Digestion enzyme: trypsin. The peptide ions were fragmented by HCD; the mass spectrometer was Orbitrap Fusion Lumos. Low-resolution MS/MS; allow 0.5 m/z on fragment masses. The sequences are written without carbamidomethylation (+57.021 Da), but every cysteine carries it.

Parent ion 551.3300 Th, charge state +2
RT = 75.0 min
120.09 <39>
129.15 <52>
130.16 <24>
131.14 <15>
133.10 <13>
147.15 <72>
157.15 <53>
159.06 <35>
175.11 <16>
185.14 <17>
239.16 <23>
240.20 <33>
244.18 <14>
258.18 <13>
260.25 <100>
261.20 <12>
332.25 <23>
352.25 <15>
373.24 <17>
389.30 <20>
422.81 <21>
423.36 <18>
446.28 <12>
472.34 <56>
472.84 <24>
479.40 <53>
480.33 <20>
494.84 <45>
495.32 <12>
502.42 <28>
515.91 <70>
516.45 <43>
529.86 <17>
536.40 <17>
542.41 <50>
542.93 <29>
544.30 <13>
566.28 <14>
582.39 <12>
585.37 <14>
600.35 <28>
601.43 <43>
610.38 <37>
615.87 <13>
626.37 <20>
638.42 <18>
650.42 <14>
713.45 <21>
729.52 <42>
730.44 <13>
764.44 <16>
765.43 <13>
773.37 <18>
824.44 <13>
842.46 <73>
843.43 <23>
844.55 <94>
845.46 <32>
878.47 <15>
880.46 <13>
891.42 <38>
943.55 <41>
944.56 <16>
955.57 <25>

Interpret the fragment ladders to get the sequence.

Since the precursor at m/z 551.3300 has charge 2+, its neutral mass is 1100.645 Da.

y fragments, read from the C-terminus, starting with one water and one proton (19.018):
y1 147.15: +128.13 = K/Q
y2 260.25: +113.10 = L/I
y3 389.30: +129.05 = E
y4 502.42: +113.12 = L/I
y5 601.43: +99.01 = V
y6 729.52: +128.09 = K/Q
y7 844.55: +115.03 = D
y8 943.55: +99.00 = V
Taking the last y ion from MH+ leaves 158.10 = a gap that may be A + S, or G + T (this step gives no order)

b ladder, starting at 1.007 for a proton, read from the N-terminus:
b2 159.06: +158.05 = a gap that may be A + S, or G + T (this step gives no order)
b3 258.18: +99.12 = V
b4 373.24: +115.06 = D
b6 600.35: +227.11 = a gap that may be A + R, or K/Q + V, or L/I + N (this step gives no order)
b7 713.45: +113.10 = L/I
b8 842.46: +129.01 = E
b9 955.57: +113.11 = L/I
Gap from the last b ion to MH+ - H2O: 128.07 = K/Q

These steps get as far as {158.05}VD(K/Q)VLEL(K/Q), leaving the gaps open. I and L are not distinguished.

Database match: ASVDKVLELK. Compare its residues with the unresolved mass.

Gap 158.05 -> AS (158.069)
Whole peptide: calculated 1100.644 Da, measured 1100.645.

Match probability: 0.99
Peak assignments:
147.15 → y1
260.25 → y2
389.30 → y3
502.42 → y4
601.43 → y5
729.52 → y6
844.55 → y7
422.81 → y7++
943.55 → y8
472.34 → y8++
515.91 → y9++
159.06 → b2
258.18 → b3
373.24 → b4
600.35 → b6
713.45 → b7
842.46 → b8
955.57 → b9
129.15 → y1-H2O
240.20 → b3-H2O
582.39 → b6-H2O
824.44 → b8-H2O
542.41 → precursor-H2O++
730.44 → y6 isotope
843.43 → b8 isotope
845.46 → y7 isotope
944.56 → y8 isotope